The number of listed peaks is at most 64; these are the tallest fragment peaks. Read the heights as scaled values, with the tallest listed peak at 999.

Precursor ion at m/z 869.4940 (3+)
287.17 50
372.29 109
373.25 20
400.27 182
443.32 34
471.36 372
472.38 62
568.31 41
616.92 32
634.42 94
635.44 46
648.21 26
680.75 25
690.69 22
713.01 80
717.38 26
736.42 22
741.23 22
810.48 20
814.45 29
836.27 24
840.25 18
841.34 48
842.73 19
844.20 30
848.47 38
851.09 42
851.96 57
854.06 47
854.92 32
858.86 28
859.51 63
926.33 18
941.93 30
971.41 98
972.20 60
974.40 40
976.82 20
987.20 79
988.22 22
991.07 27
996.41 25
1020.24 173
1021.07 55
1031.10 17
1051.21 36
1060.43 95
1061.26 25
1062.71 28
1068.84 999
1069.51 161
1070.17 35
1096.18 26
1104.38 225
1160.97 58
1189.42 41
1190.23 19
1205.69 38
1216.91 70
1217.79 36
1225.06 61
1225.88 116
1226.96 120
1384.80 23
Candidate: [TMT6plex]-GLAPPPPTSASPSLLSNRPPPPAR
Match confidence: confident, 99%
Other contenders: none
Modified residues: a TMT 6/10/11-plex tag on the N-terminus
Theoretical neutral mass: 2605.4543 Da
Precursor error: +2.2 ppm
Intensity explained: 61%
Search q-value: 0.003
Order not shown by the fragments: T8-S11, P12-S16, N17-R18, P19-A23
Fragment matches:
mz,ion
634.42,y6
971.41,y19++
1020.24,y20++
1068.84,y21++
1104.38,y22++
287.17,b1
400.27,b2
471.36,b3
568.31,b4
859.51,b7
1205.69,b11
851.96,b16++
987.20,b18++
1216.91,b23++
1384.80,y13-NH3
372.29,a2
443.32,a3
472.38,b3 13C
635.44,y6 13C

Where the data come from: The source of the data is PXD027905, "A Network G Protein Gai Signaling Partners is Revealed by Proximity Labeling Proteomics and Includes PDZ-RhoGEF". The analysed material came from Homo sapiens. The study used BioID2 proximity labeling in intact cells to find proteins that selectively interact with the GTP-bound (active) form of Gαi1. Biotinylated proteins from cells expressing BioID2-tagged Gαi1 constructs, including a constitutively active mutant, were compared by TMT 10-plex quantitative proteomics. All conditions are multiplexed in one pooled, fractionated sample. Proteins were cut into peptides with trypsin. MS/MS on Orbitrap Fusion, fragmentation by CID. Fragments were measured at unit resolution, so match them within 0.5 m/z.